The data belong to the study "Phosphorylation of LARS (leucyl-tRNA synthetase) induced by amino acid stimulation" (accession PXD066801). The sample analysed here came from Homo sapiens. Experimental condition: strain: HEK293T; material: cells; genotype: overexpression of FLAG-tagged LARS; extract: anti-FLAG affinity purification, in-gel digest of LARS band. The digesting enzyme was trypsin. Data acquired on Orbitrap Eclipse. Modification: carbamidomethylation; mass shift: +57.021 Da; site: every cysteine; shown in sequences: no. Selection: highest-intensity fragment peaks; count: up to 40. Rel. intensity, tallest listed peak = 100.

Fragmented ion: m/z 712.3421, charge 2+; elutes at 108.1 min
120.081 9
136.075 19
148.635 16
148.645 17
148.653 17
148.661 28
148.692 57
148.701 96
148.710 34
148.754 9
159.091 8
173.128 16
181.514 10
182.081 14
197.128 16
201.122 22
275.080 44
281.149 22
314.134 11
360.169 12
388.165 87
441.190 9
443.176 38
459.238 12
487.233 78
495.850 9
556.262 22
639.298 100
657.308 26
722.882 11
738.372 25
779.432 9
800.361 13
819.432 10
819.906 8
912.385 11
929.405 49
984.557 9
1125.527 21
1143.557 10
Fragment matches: 136.08 (imm(Y)) | 182.08 (y1) | 275.08 (b2) | 281.15 (y2) | 314.13 (internal PTD) | 360.17 (a3) | 388.17 (b3) | 443.18 (internal PTDE) | 459.24 (a4) | 487.23 (b4) | 556.26 (internal PTDEI) | 657.31 (internal PTDEIT) | 800.36 (b7) | 912.39 (b8-17) | 929.41 (b8) | 1125.53 (b10-18)
Suggested sequence: CNLVPTDEITVY (0.99)
PTMs: only the fixed ones; Calculated monoisotopic mass: 1422.6701 Da; Share of listed intensity explained: 46%; Bond coverage: 7 of 11; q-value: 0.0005